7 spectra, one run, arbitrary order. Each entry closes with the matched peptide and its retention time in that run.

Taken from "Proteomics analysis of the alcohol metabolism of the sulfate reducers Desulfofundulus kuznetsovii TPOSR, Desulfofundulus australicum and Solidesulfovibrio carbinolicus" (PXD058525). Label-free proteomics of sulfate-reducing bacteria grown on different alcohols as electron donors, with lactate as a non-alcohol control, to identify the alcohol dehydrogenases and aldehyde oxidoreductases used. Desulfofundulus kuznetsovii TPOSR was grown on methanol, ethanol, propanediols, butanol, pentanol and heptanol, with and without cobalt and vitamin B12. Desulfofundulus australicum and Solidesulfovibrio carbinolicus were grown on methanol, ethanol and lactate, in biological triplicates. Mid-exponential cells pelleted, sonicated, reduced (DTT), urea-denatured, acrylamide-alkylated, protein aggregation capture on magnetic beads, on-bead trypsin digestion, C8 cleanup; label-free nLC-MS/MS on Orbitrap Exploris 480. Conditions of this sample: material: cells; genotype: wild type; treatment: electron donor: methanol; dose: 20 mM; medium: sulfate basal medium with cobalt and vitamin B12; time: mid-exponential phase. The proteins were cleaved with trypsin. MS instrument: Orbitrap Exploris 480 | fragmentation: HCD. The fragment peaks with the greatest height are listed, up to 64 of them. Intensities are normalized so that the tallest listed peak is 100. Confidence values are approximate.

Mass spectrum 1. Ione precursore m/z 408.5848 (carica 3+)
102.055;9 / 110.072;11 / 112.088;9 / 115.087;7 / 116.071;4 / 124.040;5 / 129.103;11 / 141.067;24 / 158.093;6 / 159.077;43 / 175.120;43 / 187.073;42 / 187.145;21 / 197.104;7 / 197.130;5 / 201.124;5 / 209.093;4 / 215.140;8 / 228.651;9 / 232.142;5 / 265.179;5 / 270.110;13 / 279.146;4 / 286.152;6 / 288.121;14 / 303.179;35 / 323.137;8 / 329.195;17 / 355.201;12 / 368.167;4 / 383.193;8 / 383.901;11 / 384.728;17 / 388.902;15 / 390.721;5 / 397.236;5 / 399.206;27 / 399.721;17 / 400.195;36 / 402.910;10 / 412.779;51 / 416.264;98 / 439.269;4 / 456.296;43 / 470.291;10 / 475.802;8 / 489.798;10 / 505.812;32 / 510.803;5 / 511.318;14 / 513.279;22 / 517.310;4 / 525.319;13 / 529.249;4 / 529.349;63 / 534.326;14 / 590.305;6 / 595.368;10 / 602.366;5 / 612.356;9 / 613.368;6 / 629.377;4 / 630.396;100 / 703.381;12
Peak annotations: 175.12 -> y1 +R; 456.30 -> y4 +PLA; 228.65 -> y4++; 412.78 -> y7++ +LVR; 470.29 -> y8++ +D; 505.81 -> y9++ +A; 400.20 -> b4; 513.28 -> b5 +L; 612.36 -> b6 +V; 384.73 -> b7++ +R; 489.80 -> b9++ +PL; 525.32 -> b10++ +A; 158.09 -> y1-NH3; 439.27 -> y4-NH3; 595.37 -> y5-NH3; 197.10 -> b2-NH3; 402.91 -> prec-NH3+++; 112.09 -> immonium R-NH3
Putative IDs:
1. GRADLVRPLAR - very high, 99%
Recorded at 14.3 min

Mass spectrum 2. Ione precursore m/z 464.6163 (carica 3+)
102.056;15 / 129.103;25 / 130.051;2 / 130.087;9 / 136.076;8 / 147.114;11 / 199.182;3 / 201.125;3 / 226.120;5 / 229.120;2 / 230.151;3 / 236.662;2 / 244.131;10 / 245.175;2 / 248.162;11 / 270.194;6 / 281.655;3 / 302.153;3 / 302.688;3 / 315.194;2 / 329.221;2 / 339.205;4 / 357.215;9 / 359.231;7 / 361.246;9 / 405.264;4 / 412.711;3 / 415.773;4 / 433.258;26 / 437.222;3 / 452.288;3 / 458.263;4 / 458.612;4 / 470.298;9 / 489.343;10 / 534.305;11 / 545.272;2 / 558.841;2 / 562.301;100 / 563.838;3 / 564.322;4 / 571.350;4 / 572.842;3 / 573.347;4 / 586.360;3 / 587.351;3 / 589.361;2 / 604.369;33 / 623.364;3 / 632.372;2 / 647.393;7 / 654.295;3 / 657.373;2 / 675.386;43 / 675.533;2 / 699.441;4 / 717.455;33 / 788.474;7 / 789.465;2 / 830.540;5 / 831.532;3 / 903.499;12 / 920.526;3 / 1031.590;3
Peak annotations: 147.11 -> y1 +K; 248.16 -> y2 +T; 361.25 -> y3 +I; 489.34 -> y4 +K; 245.18 -> y4++; 604.37 -> y5 +D; 302.69 -> y5++; 717.46 -> y6 +L; 359.23 -> y6++; 830.54 -> y7 +I; 415.77 -> y7++; 270.19 -> b2 +RL; 433.26 -> b3 +Y; 562.30 -> b4 +E; 281.66 -> b4++; 675.39 -> b5 +I; 788.47 -> b6 +L; 903.50 -> b7 +D; 1031.59 -> b8 +K; 572.84 -> b9++ +I; 623.36 -> b10++ +T; 129.10 -> y1-H2O; 130.09 -> y1-NH3; 230.15 -> y2-H2O; 236.66 -> y4-NH3++; 586.36 -> y5-H2O; 699.44 -> y6-H2O; 545.27 -> b4-NH3; 657.37 -> b5-H2O; 563.84 -> b9-H2O++; 405.26 -> a3; 534.31 -> a4; 647.39 -> a5; 458.61 -> prec-H2O+++; 201.13 -> internal LD-CO; 229.12 -> internal LD; 244.13 -> internal DK; 357.22 -> internal LDK; 458.26 -> internal DKIT; 470.30 -> internal ILDK; 102.06 -> immonium E; 136.08 -> immonium Y; 573.35 -> b9++ isotope
Putative IDs:
1. RLYEILDKITK - very high, 99%
Recorded at 26.6 min

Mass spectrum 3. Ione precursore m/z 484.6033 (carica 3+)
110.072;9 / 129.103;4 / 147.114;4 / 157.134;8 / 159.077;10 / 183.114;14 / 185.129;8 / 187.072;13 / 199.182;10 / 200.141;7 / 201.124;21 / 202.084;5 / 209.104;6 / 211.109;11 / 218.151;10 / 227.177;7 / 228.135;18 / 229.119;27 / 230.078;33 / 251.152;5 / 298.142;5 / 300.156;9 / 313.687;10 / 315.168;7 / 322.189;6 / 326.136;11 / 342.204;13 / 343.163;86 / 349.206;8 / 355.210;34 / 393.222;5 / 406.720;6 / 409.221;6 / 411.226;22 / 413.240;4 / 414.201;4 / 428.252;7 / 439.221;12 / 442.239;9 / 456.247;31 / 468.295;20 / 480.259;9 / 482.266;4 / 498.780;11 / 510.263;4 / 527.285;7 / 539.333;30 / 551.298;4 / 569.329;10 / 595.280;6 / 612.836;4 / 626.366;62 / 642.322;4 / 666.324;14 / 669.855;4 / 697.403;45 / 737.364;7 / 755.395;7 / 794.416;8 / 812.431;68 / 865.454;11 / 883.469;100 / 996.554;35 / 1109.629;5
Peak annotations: 147.11 -> y1 +K; 218.15 -> y2 +A; 355.21 -> y3 +H; 468.30 -> y4 +L; 539.33 -> y5 +A; 626.37 -> y6 +S; 313.69 -> y6++; 697.40 -> y7 +A; 349.21 -> y7++; 812.43 -> y8 +D; 406.72 -> y8++; 883.47 -> y9 +A; 442.24 -> y9++; 996.55 -> y10 +L; 498.78 -> y10++; 1109.63 -> y11 +L; 612.84 -> y12++ +D; 669.86 -> y13++ +N; 228.14 -> b2 +IN; 343.16 -> b3 +D; 456.25 -> b4 +L; 569.33 -> b5 +L; 755.40 -> b7 +AD; 129.10 -> y1-H2O; 201.12 -> y2-NH3; 794.42 -> y8-H2O; 865.45 -> y9-H2O; 211.11 -> b2-NH3; 326.14 -> b3-NH3; 439.22 -> b4-NH3; 200.14 -> a2; 315.17 -> a3; 428.25 -> a4; 157.13 -> internal LA-CO; 159.08 -> internal AS; 185.13 -> internal LA; 187.07 -> internal AD; 199.18 -> internal LL-CO; 202.08 -> internal ND-CO; 209.10 -> internal HA; 227.18 -> internal LL; 229.12 -> internal DL; 230.08 -> internal ND; 251.15 -> internal LH; 300.16 -> internal LAD; 322.19 -> internal ALH; 342.20 -> internal DLL; 409.22 -> internal SALH; 413.24 -> internal DLLA; 110.07 -> immonium H
Putative IDs:
1. INDLLADASALHAK - very high, 99%
Recorded at 27.8 min

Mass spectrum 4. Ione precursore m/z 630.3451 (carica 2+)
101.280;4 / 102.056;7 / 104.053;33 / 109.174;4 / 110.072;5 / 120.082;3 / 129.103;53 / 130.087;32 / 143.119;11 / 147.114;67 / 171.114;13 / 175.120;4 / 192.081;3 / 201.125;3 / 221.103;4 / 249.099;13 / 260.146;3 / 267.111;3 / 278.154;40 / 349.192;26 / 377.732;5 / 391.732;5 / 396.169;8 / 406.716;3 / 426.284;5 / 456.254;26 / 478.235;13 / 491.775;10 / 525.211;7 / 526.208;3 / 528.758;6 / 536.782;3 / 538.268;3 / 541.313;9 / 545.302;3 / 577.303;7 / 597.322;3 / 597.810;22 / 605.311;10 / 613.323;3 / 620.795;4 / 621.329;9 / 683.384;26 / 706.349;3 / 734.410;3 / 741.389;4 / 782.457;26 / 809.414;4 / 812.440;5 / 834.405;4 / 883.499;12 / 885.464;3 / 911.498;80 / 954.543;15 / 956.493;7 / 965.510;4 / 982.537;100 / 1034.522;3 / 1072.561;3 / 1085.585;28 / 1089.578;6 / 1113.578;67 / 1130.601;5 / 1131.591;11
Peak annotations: 147.11 -> y1 +K; 278.15 -> y2 +M; 349.19 -> y3 +A; 478.24 -> y4 +E; 577.30 -> y5 +V; 706.35 -> y6 +E; 834.41 -> y7 +Q; 1089.58 -> y9 +VR; 171.11 -> b2 +AV; 426.28 -> b4 +VR; 683.38 -> b6 +QE; 782.46 -> b7 +V; 391.73 -> b7++; 911.50 -> b8 +E; 456.25 -> b8++; 982.54 -> b9 +A; 491.78 -> b9++; 1113.58 -> b10 +M; 129.10 -> y1-H2O; 130.09 -> y1-NH3; 260.15 -> y2-H2O; 1072.56 -> y9-NH3; 536.78 -> y9-NH3++; 965.51 -> b9-NH3; 143.12 -> a2; 883.50 -> a8; 954.54 -> a9; 1085.59 -> a10; 102.06 -> immonium E; 104.05 -> immonium M
Putative IDs:
1. AVVRQEVEAMK - very high, 99%
Recorded at 14.3 min

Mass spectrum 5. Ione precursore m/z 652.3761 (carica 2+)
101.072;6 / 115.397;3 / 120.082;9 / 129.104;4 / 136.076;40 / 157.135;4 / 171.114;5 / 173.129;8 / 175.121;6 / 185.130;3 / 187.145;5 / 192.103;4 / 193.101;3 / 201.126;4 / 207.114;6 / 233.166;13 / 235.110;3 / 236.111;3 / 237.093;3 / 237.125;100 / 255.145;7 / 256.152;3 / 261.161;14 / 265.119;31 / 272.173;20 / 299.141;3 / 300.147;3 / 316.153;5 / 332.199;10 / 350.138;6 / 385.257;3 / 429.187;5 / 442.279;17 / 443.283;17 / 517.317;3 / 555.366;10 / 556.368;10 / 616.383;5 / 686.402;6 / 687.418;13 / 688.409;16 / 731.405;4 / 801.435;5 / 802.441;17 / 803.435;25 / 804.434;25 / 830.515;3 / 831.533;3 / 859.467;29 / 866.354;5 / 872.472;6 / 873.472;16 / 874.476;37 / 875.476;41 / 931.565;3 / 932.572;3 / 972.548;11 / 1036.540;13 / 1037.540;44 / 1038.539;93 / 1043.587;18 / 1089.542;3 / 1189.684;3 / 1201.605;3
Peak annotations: 175.12 -> y1 +R; 517.32 -> y5; 616.38 -> y6 +V; 731.41 -> y7 +D; 802.44 -> y8 +A; 859.47 -> y9 +G; 972.55 -> y10 +L; 1043.59 -> y11 +A; 261.16 -> b2 +FL; 332.20 -> b3 +A; 233.17 -> a2; 120.08 -> immonium F
Putative IDs:
1. FLALGADVVGVSR - very high, 99%
Recorded at 33.2 min

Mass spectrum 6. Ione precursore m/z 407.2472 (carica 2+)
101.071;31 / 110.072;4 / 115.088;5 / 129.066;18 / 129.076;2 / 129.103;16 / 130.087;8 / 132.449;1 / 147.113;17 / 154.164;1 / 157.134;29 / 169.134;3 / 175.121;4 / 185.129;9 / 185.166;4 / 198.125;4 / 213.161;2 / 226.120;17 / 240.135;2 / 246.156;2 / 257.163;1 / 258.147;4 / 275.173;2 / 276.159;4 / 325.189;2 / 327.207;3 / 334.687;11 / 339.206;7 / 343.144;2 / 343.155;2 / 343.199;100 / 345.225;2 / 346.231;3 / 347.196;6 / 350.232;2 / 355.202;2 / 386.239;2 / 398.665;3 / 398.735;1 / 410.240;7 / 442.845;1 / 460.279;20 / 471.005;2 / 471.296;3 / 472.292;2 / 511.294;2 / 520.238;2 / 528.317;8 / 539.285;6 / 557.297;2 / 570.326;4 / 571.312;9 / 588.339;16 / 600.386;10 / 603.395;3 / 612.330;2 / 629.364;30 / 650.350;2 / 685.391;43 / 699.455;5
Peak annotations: 147.11 -> y1 +K; 275.17 -> y2 +Q; 471.30 -> y4 +PV; 528.32 -> y5 +G; 629.36 -> y6 +T; 185.13 -> b2 +AI; 343.20 -> b4 +TG; 129.10 -> y1-H2O; 130.09 -> y1-NH3; 257.16 -> y2-H2O; 258.15 -> y2-NH3; 511.29 -> y5-NH3; 325.19 -> b4-H2O; 650.35 -> b7-NH3; 157.13 -> a2; 398.74 -> prec-NH3++; 355.20 -> internal TGPV; 101.07 -> immonium Q
Putative IDs:
1. AITGPVQK - very high, 98%
Probable co-eluting peptide: GAPQLAEK (2+), giving 129.07 -> b2; 226.12 -> b3; 276.16 -> y2; 347.20 -> y3; 460.28 -> y4; 588.34 -> y5; 685.39 -> y6
Recorded at 11.0 min

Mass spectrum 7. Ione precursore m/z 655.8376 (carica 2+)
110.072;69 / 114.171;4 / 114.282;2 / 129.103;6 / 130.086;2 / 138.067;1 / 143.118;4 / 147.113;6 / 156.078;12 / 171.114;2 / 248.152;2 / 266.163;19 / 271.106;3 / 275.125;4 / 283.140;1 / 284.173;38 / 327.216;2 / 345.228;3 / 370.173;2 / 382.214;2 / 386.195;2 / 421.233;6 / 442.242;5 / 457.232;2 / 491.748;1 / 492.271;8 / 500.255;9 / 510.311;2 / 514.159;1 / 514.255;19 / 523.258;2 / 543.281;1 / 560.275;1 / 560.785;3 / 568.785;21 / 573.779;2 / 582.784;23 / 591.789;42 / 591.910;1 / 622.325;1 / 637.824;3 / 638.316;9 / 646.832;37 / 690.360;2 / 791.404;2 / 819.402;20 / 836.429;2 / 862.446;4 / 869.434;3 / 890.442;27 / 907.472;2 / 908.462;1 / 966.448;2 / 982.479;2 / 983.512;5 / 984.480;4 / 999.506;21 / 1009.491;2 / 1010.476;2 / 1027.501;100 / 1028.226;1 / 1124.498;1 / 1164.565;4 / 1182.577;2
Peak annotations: 147.11 -> y1 +K; 284.17 -> y2 +H; 421.23 -> y3 +H; 492.27 -> y4 +A; 869.43 -> y7 +TFE; 171.11 -> b2 +GL; 327.22 -> b3 +R; 442.24 -> b4 +D; 690.36 -> b6 +TF; 819.40 -> b7 +E; 890.44 -> b8 +A; 1027.50 -> b9 +H; 514.26 -> b9++; 1164.57 -> b10 +H; 582.78 -> b10++; 129.10 -> y1-H2O; 130.09 -> y1-NH3; 266.16 -> y2-H2O; 966.45 -> y8-H2O; 1009.49 -> b9-H2O; 1010.48 -> b9-NH3; 573.78 -> b10-H2O++; 143.12 -> a2; 791.40 -> a7; 862.45 -> a8; 999.51 -> a9; 646.83 -> prec-H2O++; 275.13 -> internal HH; 110.07 -> immonium H
Putative IDs:
1. GLRDTFEAHHK - very high, 99%
Recorded at 12.4 min